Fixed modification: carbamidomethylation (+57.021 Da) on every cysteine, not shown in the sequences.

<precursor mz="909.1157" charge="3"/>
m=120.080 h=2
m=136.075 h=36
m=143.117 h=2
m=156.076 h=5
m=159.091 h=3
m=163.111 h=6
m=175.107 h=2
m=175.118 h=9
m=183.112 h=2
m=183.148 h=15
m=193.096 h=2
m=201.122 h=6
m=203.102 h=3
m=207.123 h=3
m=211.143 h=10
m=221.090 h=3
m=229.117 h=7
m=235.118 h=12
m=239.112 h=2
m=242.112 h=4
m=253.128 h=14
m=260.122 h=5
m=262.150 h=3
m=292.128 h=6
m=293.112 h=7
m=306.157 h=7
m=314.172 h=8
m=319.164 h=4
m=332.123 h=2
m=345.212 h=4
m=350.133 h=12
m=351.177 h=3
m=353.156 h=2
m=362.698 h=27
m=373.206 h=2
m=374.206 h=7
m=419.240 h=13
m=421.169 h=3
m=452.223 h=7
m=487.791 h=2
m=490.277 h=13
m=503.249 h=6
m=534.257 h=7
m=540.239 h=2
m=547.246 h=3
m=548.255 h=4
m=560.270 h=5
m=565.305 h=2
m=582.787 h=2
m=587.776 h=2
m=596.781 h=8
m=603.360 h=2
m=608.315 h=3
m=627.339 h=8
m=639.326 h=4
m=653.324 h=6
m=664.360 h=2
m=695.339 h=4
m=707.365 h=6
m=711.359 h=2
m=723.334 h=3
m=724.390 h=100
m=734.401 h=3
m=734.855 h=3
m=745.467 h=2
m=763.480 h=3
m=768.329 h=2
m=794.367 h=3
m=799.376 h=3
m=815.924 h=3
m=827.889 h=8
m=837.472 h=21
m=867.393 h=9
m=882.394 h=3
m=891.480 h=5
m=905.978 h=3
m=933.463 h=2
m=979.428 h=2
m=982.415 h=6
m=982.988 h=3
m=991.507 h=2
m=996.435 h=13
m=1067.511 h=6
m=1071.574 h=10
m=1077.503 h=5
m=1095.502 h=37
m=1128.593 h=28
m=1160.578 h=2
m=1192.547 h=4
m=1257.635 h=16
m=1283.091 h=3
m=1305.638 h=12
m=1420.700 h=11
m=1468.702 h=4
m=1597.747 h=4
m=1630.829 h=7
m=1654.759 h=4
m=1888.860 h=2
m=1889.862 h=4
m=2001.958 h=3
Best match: LDSGDGVTHNVPIYEGYALPHAIMR (confidence 0.99)
PTMs: none | Molecular formula: C121H185N33O37S | Calculated monoisotopic mass: 2724.3330 Da | Mass error: -2.8 ppm | Intensity explained: 79% | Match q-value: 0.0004 | Precursor neutral mass: 2724.325 Da | Residues whose order the peaks leave open: L1-D2, S3-H9, Y17-A18
Peaks accounted for:
  175.118 y1
  306.157 y2
  419.240 y3
  490.277 y4
  627.339 y5
  314.172 y5(2+)
  724.390 y6
  362.698 y6(2+)
  837.472 y7
  1071.574 y9
  1128.593 y10
  1257.635 y11
  1420.700 y12
  1630.829 y14
  815.924 y14(2+)
  229.117 b2
  882.394 b9
  996.435 b10
  1095.502 b11
  548.255 b11(2+)
  1192.547 b12
  596.781 b12(2+)
  1305.638 b13
  653.324 b13(2+)
  1468.702 b14
  734.855 b14(2+)
  1597.747 b15
  799.376 b15(2+)
  1654.759 b16
  827.889 b16(2+)
  1888.860 b18
  2001.958 b19
  707.365 y6-17
  891.480 y8-17
  587.776 b12-18(2+)
  201.122 a2
  1067.511 a11
  183.148 internal PI-28
  193.096 internal GY-28
  207.123 internal PH-28
  211.143 internal PI
  221.090 internal GY
  235.118 internal PH
  239.112 internal TH
  292.128 internal GYA
  293.112 internal YE
  332.123 internal YEG-18
  350.133 internal YEG
  351.177 internal HNV
  353.156 internal THN
  374.206 internal PIY
  421.169 internal EGYA
  452.223 internal VTHN
  503.249 internal PIYE
  560.270 internal PIYEG
  723.334 internal PIYEGY
  136.075 imm. Y
  1889.862 b18 M+1

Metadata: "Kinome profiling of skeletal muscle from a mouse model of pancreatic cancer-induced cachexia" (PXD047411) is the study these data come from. Organism: Mus musculus. Recorded for this sample: strain: C57BL/6J; material: quadriceps muscle; extract: multiplexed kinase inhibitor bead enrichment. Digestion protease: trypsin. Data were collected with HCD fragmentation on Q Exactive HF.